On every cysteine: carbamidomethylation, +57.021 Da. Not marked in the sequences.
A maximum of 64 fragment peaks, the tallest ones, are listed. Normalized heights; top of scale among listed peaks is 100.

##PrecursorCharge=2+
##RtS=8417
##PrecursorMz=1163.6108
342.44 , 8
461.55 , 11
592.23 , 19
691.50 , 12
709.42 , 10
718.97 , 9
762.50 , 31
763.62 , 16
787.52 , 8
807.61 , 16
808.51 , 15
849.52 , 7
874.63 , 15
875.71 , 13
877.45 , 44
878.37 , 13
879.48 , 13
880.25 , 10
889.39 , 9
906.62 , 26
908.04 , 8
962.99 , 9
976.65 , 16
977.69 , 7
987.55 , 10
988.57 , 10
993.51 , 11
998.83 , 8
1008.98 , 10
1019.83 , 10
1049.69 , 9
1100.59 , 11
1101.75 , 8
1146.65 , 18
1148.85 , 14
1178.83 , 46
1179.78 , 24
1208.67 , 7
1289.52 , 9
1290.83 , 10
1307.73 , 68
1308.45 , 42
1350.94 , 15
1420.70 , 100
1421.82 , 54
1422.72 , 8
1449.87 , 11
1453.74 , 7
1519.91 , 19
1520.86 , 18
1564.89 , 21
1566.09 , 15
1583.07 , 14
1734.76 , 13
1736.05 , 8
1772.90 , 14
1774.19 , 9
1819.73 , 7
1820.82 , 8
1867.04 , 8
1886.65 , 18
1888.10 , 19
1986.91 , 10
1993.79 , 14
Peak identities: 1420.70 y13 | 1307.73 y12 | 1421.82 y13 13C | 1178.83 y11 | 877.45 y8 | 762.50 y7 | 906.62 b10 | 1179.78 y11 13C | 1564.89 b16 | 1519.91 y14 | 592.23 y5 | 1520.86 y14 13C | 976.65 y9 | 763.62 y7 13C | 807.61 b9 | 1350.94 b14 | 1772.90 y17 | 1148.85 b12 | 1734.76 b18 | 878.37 y8 13C | 691.50 b8-NH3 | 461.55 y4 | 993.51 y19^2+ | 1449.87 b15 | 1019.83 b11 | 889.39 b10-NH3 | 977.69 y9 13C
Best hit: VAAVVNN(-17.03)GVVLESDVDGLMQSVK
Conf.: 60%
Other candidates: VAAVVN(-17.03)NGVVLESDVDGLMQSVK (15%)
The site of the modification is ambiguous.
Precursor neutral mass: 2325.207 Da

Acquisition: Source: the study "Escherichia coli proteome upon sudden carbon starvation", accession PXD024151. Source species: Escherichia coli. Experimental condition: material: cells. The protease here was trypsin. Mass spectrometer: LTQ Orbitrap Elite. Fragmentation method: CID. Fragment masses are of low resolution, good to about 0.5 m/z.